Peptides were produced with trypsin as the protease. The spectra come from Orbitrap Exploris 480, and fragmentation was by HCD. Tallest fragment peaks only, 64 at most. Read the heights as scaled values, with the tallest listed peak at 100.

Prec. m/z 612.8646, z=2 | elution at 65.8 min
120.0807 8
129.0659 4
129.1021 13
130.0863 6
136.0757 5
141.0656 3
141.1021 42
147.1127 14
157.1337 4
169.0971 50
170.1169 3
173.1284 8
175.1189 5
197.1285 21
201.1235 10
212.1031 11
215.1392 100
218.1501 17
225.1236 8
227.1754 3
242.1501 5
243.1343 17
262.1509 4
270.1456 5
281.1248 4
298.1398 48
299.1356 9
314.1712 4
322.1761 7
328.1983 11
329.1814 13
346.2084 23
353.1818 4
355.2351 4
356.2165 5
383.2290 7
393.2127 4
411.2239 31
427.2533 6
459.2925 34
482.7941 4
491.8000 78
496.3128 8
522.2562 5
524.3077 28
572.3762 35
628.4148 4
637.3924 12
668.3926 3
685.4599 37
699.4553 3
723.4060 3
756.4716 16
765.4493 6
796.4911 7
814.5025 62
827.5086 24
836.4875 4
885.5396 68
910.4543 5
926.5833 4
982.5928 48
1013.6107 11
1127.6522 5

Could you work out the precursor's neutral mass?
With 1.00728 as the proton mass, (m/z − 1.00728) × 2 = 1223.715 Da.

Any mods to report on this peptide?
No, nothing to report.

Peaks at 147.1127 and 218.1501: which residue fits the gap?
The gap amounts to 71.0374; the matching residue is alanine (A) at residue mass 71.0371.

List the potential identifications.
ELPAELLIQAK
Chance of being right: 0.99
Other candidates: nothing close

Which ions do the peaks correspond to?
215.1392 = a2; 491.8000 = y9²⁺; 885.5396 = y8; 814.5025 = y7; 169.0971 = int(PA); 298.1398 = int(PAE); 982.5928 = y9; 141.1021 = int(PA-CO); 685.4599 = y6; 572.3762 = y5; 459.2925 = y4; 411.2239 = b4; 524.3077 = int(PAELL); 346.2084 = y3; 218.1501 = y2; 243.1343 = b2; 147.1127 = y1; 129.1021 = y1-H2O; 329.1814 = y3-NH3; 637.3924 = int(PAELLI); 328.1983 = y3-H2O; 201.1235 = y2-NH3; 225.1236 = b2-H2O; 796.4911 = y7-H2O; 322.1761 = b3-H2O; 383.2290 = a4; 427.2533 = int(AELL); 130.0863 = y1-NH3; 242.1501 = int(IQ); 356.2165 = int(ELL); 522.2562 = b5-H2O; 482.7941 = y9-H2O²⁺; 314.1712 = int(AEL); 393.2127 = b4-H2O; 355.2351 = int(LIQ); 227.1754 = int(LL)